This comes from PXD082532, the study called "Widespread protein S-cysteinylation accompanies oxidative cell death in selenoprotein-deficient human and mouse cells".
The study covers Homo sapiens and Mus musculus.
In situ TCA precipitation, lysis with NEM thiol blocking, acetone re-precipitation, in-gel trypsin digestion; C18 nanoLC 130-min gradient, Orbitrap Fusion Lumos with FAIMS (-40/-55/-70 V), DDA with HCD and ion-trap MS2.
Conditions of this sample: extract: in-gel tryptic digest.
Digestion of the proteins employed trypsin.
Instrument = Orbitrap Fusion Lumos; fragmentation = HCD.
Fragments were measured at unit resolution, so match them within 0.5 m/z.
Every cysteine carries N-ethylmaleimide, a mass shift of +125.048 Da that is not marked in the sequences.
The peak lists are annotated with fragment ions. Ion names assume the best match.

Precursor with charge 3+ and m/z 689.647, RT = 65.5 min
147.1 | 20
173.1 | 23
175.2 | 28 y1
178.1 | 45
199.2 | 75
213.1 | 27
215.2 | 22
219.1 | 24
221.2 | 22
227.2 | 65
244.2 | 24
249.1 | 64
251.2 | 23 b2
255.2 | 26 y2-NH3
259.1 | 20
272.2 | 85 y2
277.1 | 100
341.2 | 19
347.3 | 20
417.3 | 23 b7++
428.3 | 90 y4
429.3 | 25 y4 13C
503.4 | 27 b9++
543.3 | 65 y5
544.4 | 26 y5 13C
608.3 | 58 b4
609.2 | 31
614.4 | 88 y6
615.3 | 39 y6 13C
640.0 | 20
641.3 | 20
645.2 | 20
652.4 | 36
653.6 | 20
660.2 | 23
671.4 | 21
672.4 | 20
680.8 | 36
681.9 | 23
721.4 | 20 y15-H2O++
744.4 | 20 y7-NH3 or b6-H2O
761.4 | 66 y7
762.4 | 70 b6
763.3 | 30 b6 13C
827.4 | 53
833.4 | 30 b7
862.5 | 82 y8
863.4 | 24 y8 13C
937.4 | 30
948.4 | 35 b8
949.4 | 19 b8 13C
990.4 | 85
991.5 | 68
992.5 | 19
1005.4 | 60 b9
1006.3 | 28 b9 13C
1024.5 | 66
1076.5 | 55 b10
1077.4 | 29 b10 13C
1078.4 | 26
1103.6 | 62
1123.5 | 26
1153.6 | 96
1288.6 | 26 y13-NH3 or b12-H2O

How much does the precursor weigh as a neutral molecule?
2065.919 Da, calculated as (m/z − 1.00728) × 3.

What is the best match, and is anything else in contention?
HLCEPGADGAETFADGVPR
Confidence: 0.99
Could also be: none close